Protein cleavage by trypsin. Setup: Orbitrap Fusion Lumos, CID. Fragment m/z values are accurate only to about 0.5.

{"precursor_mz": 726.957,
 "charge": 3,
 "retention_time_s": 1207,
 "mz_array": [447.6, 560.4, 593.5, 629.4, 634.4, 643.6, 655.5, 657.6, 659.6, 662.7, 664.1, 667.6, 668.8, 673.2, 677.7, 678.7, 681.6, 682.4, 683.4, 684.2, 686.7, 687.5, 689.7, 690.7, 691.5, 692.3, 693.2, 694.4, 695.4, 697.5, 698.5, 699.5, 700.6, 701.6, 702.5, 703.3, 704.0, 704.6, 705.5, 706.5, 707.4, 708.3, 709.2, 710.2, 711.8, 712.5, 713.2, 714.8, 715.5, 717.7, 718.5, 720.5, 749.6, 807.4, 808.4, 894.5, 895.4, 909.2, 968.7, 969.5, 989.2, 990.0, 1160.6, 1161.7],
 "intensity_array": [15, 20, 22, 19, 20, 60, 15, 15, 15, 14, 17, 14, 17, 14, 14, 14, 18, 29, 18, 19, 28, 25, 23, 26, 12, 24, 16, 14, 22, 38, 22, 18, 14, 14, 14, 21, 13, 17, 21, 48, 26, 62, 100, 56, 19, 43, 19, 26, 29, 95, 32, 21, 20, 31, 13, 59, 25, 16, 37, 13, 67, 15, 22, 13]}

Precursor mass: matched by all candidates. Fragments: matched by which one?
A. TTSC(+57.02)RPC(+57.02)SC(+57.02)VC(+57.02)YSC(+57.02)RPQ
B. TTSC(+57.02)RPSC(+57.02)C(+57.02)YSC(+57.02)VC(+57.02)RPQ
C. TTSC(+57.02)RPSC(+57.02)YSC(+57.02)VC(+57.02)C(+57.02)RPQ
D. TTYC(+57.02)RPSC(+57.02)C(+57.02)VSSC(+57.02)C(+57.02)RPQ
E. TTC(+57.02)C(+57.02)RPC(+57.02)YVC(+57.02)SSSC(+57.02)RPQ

The peptide is TTYC(+57.02)RPSC(+57.02)C(+57.02)VSSC(+57.02)C(+57.02)RPQ (D).

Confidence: 99%
Ion assignments:
560.4 → y_4
720.5 → y_5
807.4 → y_6
894.5 → y_7
657.6 → y_10²⁺
749.6 → y_12²⁺
989.2 → y_15²⁺
682.4 → b_5
643.6 → b_10²⁺
968.7 → b_15²⁺
703.3 → y_5-NH3
808.4 → y_6 iso1
895.4 → y_7 iso1